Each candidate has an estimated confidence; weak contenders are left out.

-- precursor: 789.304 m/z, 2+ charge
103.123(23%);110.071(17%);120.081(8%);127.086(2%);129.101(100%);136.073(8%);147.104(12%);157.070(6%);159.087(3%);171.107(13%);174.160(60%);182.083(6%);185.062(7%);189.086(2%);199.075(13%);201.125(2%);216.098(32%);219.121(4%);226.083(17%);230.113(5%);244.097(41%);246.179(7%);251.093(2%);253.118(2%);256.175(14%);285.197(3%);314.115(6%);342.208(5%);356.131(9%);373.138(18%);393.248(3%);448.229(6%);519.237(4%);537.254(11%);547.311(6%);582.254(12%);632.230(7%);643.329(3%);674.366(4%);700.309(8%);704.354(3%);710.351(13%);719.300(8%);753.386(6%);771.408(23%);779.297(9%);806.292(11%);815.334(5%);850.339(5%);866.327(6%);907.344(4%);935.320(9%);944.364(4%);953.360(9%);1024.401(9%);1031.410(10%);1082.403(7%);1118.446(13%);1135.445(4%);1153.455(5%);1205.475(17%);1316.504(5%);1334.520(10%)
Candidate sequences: {"NEESSSEDYHFAY": 0.99}
Matched intensity: 32%
Cleavages seen: 10 of 12
Precursor neutral mass: 1576.593 Da
Specificity: one end was not made by the enzyme
Explained peaks:
244.097,b2
216.098,a2
373.138,b3
110.071,imm. H
226.083,b2-H2O
1205.475,y10
1118.446,y9
537.254,y4
1334.520,y11
1031.410,y8
700.309,y5
120.081,imm. F
182.083,y1
815.334,y6
1316.504,y11-H2O
519.237,y4-H2O
944.364,y7
253.118,y2

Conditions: Peptides were produced with trypsin as the protease.